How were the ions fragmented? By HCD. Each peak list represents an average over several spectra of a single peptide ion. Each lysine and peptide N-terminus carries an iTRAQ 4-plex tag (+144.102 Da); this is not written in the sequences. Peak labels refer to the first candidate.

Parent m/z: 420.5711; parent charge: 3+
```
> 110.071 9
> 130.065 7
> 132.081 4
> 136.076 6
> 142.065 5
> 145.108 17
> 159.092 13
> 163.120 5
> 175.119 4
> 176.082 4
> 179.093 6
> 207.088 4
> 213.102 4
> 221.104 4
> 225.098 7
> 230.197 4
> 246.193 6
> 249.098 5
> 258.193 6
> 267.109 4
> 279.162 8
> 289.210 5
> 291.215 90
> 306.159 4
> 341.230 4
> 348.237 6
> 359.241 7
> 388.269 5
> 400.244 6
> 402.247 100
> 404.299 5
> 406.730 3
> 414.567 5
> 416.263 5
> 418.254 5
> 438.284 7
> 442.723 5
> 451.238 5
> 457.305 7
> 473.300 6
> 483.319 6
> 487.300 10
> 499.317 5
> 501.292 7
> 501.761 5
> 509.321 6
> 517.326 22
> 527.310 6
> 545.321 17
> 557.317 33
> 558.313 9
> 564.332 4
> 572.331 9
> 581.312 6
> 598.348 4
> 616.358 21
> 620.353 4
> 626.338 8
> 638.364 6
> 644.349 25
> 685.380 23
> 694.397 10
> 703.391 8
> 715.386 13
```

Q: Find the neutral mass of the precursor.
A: 1258.691 Da, i.e. (m/z − 1.00728) × 3.

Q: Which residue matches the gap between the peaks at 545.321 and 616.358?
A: The spacing comes out at 71.037. That corresponds to alanine (A), residue mass 71.037.

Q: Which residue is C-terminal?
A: K = lysine.

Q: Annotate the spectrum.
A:
y1+	291.215
y3+	557.317
y3++	279.162
y4+	644.349
y5+	715.386
y6++	451.238
y7++	501.761
b1+	258.193
b2+	359.241
b3+	545.321
b4+	616.358
b5+	703.391
y2-H2O+	402.247
y4-H2O+	626.338
y6-NH3++	442.723
b2-H2O+	341.230
b3-H2O+	527.310
b4-H2O+	598.348
b5-H2O+	685.380
a1+	230.197
a3+	517.326
parent-H2O+++	414.567
int SH-H2O	207.088
int SH	225.098
int HE-H2O	249.098
int HE	267.109
imm. H	110.071
imm. W	159.092
cleaved tag	145.108
y3+ 13C	558.313

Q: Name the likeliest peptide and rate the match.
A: LTWASHEK [0.99]

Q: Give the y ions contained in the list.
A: y1, y3, y4, y5, y6 and y7.